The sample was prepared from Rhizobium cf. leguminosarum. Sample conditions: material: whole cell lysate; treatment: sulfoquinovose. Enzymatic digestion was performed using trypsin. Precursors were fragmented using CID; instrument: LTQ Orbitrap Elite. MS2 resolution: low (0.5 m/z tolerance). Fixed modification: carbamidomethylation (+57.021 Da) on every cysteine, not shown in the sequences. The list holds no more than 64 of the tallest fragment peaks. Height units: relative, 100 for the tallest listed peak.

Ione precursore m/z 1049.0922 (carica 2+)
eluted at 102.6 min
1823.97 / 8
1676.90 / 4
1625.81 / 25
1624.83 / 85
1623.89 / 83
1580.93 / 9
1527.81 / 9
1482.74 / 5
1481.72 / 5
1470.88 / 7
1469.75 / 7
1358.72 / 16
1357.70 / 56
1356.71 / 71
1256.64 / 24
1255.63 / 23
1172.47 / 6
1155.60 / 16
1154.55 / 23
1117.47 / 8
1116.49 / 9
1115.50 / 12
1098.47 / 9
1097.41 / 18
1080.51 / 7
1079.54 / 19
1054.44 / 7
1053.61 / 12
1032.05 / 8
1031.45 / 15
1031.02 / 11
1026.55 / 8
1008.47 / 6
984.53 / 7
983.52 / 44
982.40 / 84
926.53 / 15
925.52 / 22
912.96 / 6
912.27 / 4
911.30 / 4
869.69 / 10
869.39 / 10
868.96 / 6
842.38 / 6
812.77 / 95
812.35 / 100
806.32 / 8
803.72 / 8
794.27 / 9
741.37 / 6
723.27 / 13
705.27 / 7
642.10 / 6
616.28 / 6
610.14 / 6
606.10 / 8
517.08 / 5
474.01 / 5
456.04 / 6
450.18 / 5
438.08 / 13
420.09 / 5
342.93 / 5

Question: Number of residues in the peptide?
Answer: 22 residues in total.

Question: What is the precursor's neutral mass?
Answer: That works out to 2096.170 Da: (m/z − 1.00728) × 2.

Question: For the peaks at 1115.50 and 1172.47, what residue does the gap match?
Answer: For a gap of 56.97, the match is glycine (G), with residue mass 57.02.

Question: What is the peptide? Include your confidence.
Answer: SSVSLPGITTTAGPLVVLEAGK, 0.99

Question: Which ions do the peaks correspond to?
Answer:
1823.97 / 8 y19
1676.90 / 4 b18-NH3
1625.81 / 25 none
1624.83 / 85 y17+i
1623.89 / 83 y17
1580.93 / 9 b17
1527.81 / 9 none
1482.74 / 5 b16+i
1481.72 / 5 b16
1470.88 / 7 y15+i
1469.75 / 7 y15
1358.72 / 16 none
1357.70 / 56 y14+i
1356.71 / 71 y14
1256.64 / 24 none
1255.63 / 23 y13
1172.47 / 6 b13
1155.60 / 16 none
1154.55 / 23 y12 or b13-H2O
1117.47 / 8 none
1116.49 / 9 b12+i
1115.50 / 12 b12
1098.47 / 9 none
1097.41 / 18 none
1080.51 / 7 none
1079.54 / 19 none
1054.44 / 7 y11+i
1053.61 / 12 y11
1032.05 / 8 none
1031.45 / 15 none
1031.02 / 11 none
1026.55 / 8 b11-H2O
1008.47 / 6 none
984.53 / 7 none
983.52 / 44 y10+i
982.40 / 84 y10
926.53 / 15 y9+i
925.52 / 22 y9
912.96 / 6 y19^2
912.27 / 4 none
911.30 / 4 none
869.69 / 10 none
869.39 / 10 y18^2
868.96 / 6 none
842.38 / 6 b9
812.77 / 95 none
812.35 / 100 y17^2
806.32 / 8 none
803.72 / 8 none
794.27 / 9 none
741.37 / 6 b8
723.27 / 13 b8-H2O
705.27 / 7 none
642.10 / 6 none
616.28 / 6 y6
610.14 / 6 b7-H2O
606.10 / 8 none
517.08 / 5 none
474.01 / 5 none
456.04 / 6 b5-H2O
450.18 / 5 none
438.08 / 13 none
420.09 / 5 none
342.93 / 5 none

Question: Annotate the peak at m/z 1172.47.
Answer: The peak at m/z 1172.47 is the ion b13, which here means the first 13 residues (SSVSLPGITTTAG), charge 1+.

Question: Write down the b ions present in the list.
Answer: b8, b9, b12, b13, b16 and b17.